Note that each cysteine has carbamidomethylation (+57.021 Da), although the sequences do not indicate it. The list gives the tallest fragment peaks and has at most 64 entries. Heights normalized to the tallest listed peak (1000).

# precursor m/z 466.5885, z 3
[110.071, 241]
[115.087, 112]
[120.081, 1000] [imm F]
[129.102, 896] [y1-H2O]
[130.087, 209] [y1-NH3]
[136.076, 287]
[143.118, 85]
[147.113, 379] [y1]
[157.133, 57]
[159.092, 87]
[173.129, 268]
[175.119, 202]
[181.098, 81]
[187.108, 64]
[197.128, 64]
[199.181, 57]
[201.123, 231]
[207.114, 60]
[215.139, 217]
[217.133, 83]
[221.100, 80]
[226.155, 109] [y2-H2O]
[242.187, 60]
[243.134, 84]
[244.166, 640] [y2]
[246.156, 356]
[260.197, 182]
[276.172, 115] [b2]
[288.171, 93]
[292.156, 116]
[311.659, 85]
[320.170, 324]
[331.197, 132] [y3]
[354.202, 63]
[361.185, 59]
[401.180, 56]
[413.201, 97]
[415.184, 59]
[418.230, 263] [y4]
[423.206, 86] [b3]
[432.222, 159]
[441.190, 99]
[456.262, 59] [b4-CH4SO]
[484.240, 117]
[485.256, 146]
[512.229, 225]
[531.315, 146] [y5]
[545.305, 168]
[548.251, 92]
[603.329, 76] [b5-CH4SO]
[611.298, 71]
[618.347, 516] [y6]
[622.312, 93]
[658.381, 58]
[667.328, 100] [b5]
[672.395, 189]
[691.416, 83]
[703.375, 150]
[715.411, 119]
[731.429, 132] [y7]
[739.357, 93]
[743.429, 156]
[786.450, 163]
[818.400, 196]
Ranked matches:
#1 FKM(ox)PFLSISSPK [very high]
Formula: C66H104N14O17S
Theoretical neutral mass: 1396.7425 Da
Share of listed intensity explained: 44%
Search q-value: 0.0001
Organism: Homo sapiens
Neutral mass: 1396.744 Da
Order not fixed by the main ion series: F1-K2, P4-F5

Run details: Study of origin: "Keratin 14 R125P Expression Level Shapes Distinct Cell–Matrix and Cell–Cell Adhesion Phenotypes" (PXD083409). Organism: Homo sapiens. Conditions of this sample: material: integrin adhesion complexes from keratinocytes; time: 72 h culture; extract: DTBP-crosslinked integrin adhesion complex isolation, in-gel trypsin digestion. Digested with trypsin. The mass spectrometer used for acquisition was Q Exactive HF.